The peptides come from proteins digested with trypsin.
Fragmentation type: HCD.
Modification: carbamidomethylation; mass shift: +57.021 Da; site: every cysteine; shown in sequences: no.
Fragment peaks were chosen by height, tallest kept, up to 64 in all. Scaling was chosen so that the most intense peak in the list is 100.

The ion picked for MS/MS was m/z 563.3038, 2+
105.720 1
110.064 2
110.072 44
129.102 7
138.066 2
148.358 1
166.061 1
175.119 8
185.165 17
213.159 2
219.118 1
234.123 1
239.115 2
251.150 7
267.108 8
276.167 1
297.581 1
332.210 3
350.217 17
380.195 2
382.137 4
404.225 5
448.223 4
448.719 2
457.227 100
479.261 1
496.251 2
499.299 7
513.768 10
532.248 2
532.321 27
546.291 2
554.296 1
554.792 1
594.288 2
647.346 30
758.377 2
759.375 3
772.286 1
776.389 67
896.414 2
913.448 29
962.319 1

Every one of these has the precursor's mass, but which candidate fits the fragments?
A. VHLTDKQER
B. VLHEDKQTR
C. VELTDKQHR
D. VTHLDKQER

Candidate B, VLHEDKQTR.

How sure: 0.99
Explained peaks: y1 (175.119); y2 (276.167); y3 (404.225); y4 (532.321); y5 (647.346); y6 (776.389); y7 (913.448); y7 2+ (457.227); y8 2+ (513.768); b2 (213.159); b3 (350.217); b4 (479.261); b5 (594.288); y6-H2O (758.377); y7-NH3 (896.414); y7-H2O 2+ (448.223); y7-NH3 2+ (448.719); b3-H2O (332.210); a2 (185.165); prec-H2O 2+ (554.296); prec-NH3 2+ (554.792); int. HE-CO (239.115); int. LH (251.150); int. HE (267.108); int. LHE (380.195); int. HED (382.137); imm. H (110.072)